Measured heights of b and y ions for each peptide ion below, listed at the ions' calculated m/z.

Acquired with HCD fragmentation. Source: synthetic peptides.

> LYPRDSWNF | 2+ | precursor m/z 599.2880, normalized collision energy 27
- Masse 166.09 Int. 1492 y1
- Masse 277.15 Int. 1666 b2
- Masse 280.13 Int. 769 y2
- Masse 461.21 Int. 1166 y7^2
- Masse 516.75 Int. 354 b8^2
- Masse 542.75 Int. 107 y8^2
- Masse 732.37 Int. 273 b6
- Masse 824.37 Int. 174 y6
- Masse 918.45 Int. 1407 b7
- Masse 921.42 Int. 10000 y7
- Masse 1032.49 Int. 1217 b8
- Masse 1084.48 Int. 325 y8

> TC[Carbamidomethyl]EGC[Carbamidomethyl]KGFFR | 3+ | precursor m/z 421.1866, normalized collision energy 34
- Masse 175.12 Int. 5435 y1
- Masse 262.09 Int. 2391 b2
- Masse 322.19 Int. 2279 y2
- Masse 327.69 Int. 493 y5^2
- Masse 407.71 Int. 1306 y6^2
- Masse 436.22 Int. 3184 y7^2
- Masse 469.26 Int. 1912 y3
- Masse 500.74 Int. 1620 y8^2
- Masse 526.28 Int. 10000 y4
- Masse 580.75 Int. 3374 y9^2
- Masse 654.37 Int. 2942 y5
- Masse 814.40 Int. 924 y6
- Masse 871.42 Int. 1797 y7

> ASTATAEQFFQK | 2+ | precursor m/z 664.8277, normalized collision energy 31
- Masse 147.11 Int. 2771 y1
- Masse 159.08 Int. 1484 b2
- Masse 260.12 Int. 1305 b3
- Masse 275.17 Int. 2218 y2
- Masse 331.16 Int. 945 b4
- Masse 413.71 Int. 99 y6^2
- Masse 422.24 Int. 4624 y3
- Masse 432.21 Int. 1379 b5
- Masse 499.75 Int. 420 y8^2
- Masse 503.25 Int. 235 b6
- Masse 569.31 Int. 3518 y4
- Masse 585.79 Int. 89 y10^2
- Masse 632.29 Int. 172 b7
- Masse 697.37 Int. 2837 y5
- Masse 760.35 Int. 171 b8
- Masse 826.41 Int. 6060 y6
- Masse 897.45 Int. 7725 y7
- Masse 907.42 Int. 234 b9
- Masse 998.49 Int. 10000 y8
- Masse 1069.53 Int. 4089 y9
- Masse 1170.58 Int. 1075 y10

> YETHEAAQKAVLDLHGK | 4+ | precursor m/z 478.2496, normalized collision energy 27
- Masse 147.11 Int. 381 y1
- Masse 171.10 Int. 601 y3^2
- Masse 204.13 Int. 1392 y2
- Masse 227.64 Int. 5308 y4^2
- Masse 266.11 Int. 162 b4^2
- Masse 285.16 Int. 203 y5^2
- Masse 293.11 Int. 2517 b2
- Masse 327.53 Int. 108 y9^3
- Masse 330.63 Int. 649 b5^2
- Masse 341.19 Int. 1862 y3
- Masse 341.70 Int. 623 y6^2
- Masse 366.15 Int. 218 b6^2
- Masse 377.18 Int. 354 b10^3
- Masse 391.23 Int. 555 y7^2
- Masse 393.90 Int. 171 y11^3
- Masse 394.16 Int. 163 b3
- Masse 401.67 Int. 232 b7^2
- Masse 410.20 Int. 554 b11^3
- Masse 417.58 Int. 260 y12^3
- Masse 426.75 Int. 1166 y8^2
- Masse 447.90 Int. 147 b12^3
- Masse 454.28 Int. 1488 y4
- Masse 460.59 Int. 187 y13^3
- Masse 465.70 Int. 138 b8^2
- Masse 486.24 Int. 233 b13^3
- Masse 490.80 Int. 1161 y9^2
- Masse 506.28 Int. 2485 y14^3
- Masse 529.75 Int. 349 b9^2
- Masse 531.22 Int. 424 b4
- Masse 539.96 Int. 10000 y15^3
- Masse 554.83 Int. 348 y10^2
- Masse 565.27 Int. 1141 b10^2
- Masse 569.30 Int. 2710 y5
- Masse 569.62 Int. 101 b15^3
- Masse 582.98 Int. 5547 y16^3
- Masse 588.63 Int. 199 b16^3
- Masse 590.35 Int. 696 y11^2
- Masse 614.80 Int. 820 b11^2
- Masse 625.86 Int. 1195 y12^2
- Masse 660.26 Int. 365 b5
- Masse 671.34 Int. 217 b12^2
- Masse 682.39 Int. 3215 y6
- Masse 690.39 Int. 1571 y13^2
- Masse 728.86 Int. 2544 b13^2
- Masse 731.30 Int. 420 b6
- Masse 758.92 Int. 278 y14^2
- Masse 781.46 Int. 1693 y7
- Masse 785.40 Int. 259 b14^2
- Masse 802.34 Int. 618 b7
- Masse 852.49 Int. 1127 y8
- Masse 930.40 Int. 664 b8
- Masse 980.59 Int. 171 y9

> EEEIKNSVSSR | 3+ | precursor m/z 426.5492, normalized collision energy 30
- Masse 175.10 Int. 219 y3^2
- Masse 175.12 Int. 1178 y1
- Masse 259.09 Int. 252 b2
- Masse 262.15 Int. 626 y2
- Masse 349.18 Int. 10000 y3
- Masse 389.21 Int. 1517 y7^2
- Masse 445.76 Int. 593 y8^2
- Masse 448.25 Int. 1065 y4
- Masse 510.28 Int. 276 y9^2
- Masse 535.28 Int. 1321 y5
- Masse 574.80 Int. 369 y10^2
- Masse 649.33 Int. 1403 y6
- Masse 777.42 Int. 289 y7

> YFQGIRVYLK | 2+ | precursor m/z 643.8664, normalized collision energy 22
- Masse 147.11 Int. 5767 y1
- Masse 260.20 Int. 3462 y2
- Masse 311.14 Int. 4612 b2
- Masse 423.26 Int. 1689 y3
- Masse 439.20 Int. 2096 b3
- Masse 488.80 Int. 7969 y8^2
- Masse 496.22 Int. 1090 b4
- Masse 514.27 Int. 2212 b8^2
- Masse 562.33 Int. 4873 y9^2
- Masse 570.81 Int. 2573 b9^2
- Masse 609.30 Int. 1241 b5
- Masse 678.43 Int. 2534 y5
- Masse 791.51 Int. 765 y6
- Masse 848.54 Int. 5698 y7
- Masse 864.47 Int. 1743 b7
- Masse 976.59 Int. 6709 y8
- Masse 1027.54 Int. 5796 b8
- Masse 1140.62 Int. 10000 b9

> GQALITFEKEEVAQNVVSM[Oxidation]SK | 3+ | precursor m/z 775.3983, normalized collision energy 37
- Masse 147.11 Int. 652 y1
- Masse 186.09 Int. 9775 b2
- Masse 234.14 Int. 1683 y2
- Masse 257.12 Int. 10000 b3
- Masse 370.21 Int. 1967 b4
- Masse 381.18 Int. 1320 y3
- Masse 468.21 Int. 4358 y4
- Masse 483.29 Int. 470 b5
- Masse 567.28 Int. 3252 y5
- Masse 584.34 Int. 259 b6
- Masse 666.35 Int. 1033 y6
- Masse 732.87 Int. 279 y13^2
- Masse 780.39 Int. 1399 y7
- Masse 797.39 Int. 115 y14^2
- Masse 860.45 Int. 201 b8
- Masse 879.46 Int. 94 b16^2
- Masse 908.45 Int. 531 y8
- Masse 921.45 Int. 108 y16^2
- Masse 972.51 Int. 106 b18^2
- Masse 977.99 Int. 68 y17^2
- Masse 979.49 Int. 941 y9
- Masse 1078.56 Int. 394 y10
- Masse 1117.59 Int. 205 b10
- Masse 1207.60 Int. 317 y11
- Masse 1246.63 Int. 609 b11
- Masse 1336.64 Int. 302 y12
- Masse 1345.70 Int. 127 b12
- Masse 1464.74 Int. 96 y13
- Masse 1593.78 Int. 84 y14

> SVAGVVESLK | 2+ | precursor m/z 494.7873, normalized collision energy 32
- Masse 147.11 Int. 754 y1
- Masse 187.11 Int. 5093 b2
- Masse 258.14 Int. 744 b3
- Masse 260.20 Int. 466 y2
- Masse 315.17 Int. 443 b4
- Masse 337.71 Int. 150 y6^2
- Masse 347.23 Int. 1217 y3
- Masse 476.27 Int. 942 y4
- Masse 575.34 Int. 1946 y5
- Masse 674.41 Int. 627 y6
- Masse 731.43 Int. 3188 y7
- Masse 802.47 Int. 10000 y8

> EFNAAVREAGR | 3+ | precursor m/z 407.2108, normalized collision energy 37
- Masse 152.09 Int. 47 y3^2
- Masse 175.12 Int. 3047 y1
- Masse 232.14 Int. 1107 y2
- Masse 277.12 Int. 160 b2
- Masse 294.66 Int. 2484 y5^2
- Masse 303.18 Int. 3860 y3
- Masse 344.20 Int. 5933 y6^2
- Masse 379.72 Int. 7485 y7^2
- Masse 391.16 Int. 65 b3
- Masse 415.24 Int. 8101 y8^2
- Masse 432.22 Int. 4897 y4
- Masse 472.26 Int. 10000 y9^2
- Masse 523.26 Int. 108 b10^2
- Masse 545.79 Int. 1064 y10^2
- Masse 588.32 Int. 84 y5
- Masse 687.39 Int. 74 y6
- Masse 758.43 Int. 98 y7
- Masse 788.40 Int. 269 b7